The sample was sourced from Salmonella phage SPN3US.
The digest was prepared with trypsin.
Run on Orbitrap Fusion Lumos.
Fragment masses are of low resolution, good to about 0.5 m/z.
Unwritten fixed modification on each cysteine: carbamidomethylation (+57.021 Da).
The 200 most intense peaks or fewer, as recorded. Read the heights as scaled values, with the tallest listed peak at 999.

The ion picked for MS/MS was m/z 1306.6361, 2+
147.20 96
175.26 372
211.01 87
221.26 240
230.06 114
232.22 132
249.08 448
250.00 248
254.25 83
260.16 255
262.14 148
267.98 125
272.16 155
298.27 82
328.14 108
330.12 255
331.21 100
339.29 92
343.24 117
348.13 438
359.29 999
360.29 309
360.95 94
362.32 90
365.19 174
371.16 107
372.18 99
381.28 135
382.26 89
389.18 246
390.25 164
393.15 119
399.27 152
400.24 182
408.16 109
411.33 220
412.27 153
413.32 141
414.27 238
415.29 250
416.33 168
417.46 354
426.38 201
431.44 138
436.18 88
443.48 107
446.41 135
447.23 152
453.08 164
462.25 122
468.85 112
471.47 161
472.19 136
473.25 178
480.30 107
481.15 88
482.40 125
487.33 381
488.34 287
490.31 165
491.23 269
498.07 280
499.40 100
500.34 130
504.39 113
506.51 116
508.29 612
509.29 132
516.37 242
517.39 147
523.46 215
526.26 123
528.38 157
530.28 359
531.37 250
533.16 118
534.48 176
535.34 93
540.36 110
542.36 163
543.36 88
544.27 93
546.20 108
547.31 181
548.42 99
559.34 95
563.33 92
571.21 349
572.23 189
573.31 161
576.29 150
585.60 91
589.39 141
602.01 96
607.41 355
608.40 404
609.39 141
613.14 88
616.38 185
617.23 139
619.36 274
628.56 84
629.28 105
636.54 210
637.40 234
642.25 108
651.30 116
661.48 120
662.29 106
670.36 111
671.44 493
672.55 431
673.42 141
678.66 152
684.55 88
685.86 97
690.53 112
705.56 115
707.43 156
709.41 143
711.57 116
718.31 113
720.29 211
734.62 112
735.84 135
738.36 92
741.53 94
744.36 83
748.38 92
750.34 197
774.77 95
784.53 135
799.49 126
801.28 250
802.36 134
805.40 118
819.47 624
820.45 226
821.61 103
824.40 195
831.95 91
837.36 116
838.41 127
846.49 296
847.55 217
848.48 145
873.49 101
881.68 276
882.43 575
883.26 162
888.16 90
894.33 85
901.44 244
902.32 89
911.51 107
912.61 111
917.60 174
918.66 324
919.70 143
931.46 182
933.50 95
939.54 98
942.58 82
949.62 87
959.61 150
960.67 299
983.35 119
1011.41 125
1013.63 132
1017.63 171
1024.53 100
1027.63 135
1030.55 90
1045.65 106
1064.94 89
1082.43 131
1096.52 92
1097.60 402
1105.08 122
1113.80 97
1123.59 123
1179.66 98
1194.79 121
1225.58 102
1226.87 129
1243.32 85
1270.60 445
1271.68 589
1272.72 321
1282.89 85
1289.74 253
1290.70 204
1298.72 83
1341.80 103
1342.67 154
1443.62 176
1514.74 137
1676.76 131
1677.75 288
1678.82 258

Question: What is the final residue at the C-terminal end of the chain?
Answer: That is arginine (R).

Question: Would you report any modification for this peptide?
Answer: No.

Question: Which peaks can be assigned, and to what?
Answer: 175.26 is y(1) +R, 262.14 is y(2) +S, 359.29 is y(3) +P, 487.33 is y(4) +K, 616.38 is y(5) +E, 846.49 is y(7) +TE, 917.60 is y(8) +A, 1045.65 is y(9) +Q, 1270.60 is y(11) +PQ, 1341.80 is y(12) +A, 671.44 is y(12)^2, 249.08 is b(2) +TF, 348.13 is b(3) +V, 508.29 is b(4) +C, 607.41 is b(5) +V, 837.36 is b(7) +ET, 1271.68 is b(11), 1342.67 is b(12) +A, 490.31 is b(4)-H2O, 589.39 is b(5)-H2O, 718.31 is b(6)-H2O, 819.47 is b(7)-H2O, 221.26 is a(2), 480.30 is a(4), 360.29 is y(3)+i, 509.29 is b(4)+i, 820.45 is b(7)-H2O+i, 1272.72 is b(11)+i

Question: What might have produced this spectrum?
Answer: TFVCVETVYATAPQQATEEKPSR - 99%

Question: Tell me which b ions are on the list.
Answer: b2, b3, b4, b5, b7, b11 and b12.

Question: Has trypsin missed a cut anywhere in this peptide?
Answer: The peptide contains none.

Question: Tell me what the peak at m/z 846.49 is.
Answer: The annotation at m/z 846.49 is y(7), which stands for the last 7 residues (TEEKPSR), charge 1+.

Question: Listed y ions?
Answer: y1, y2, y3, y4, y5, y7, y8, y9, y11 and y12.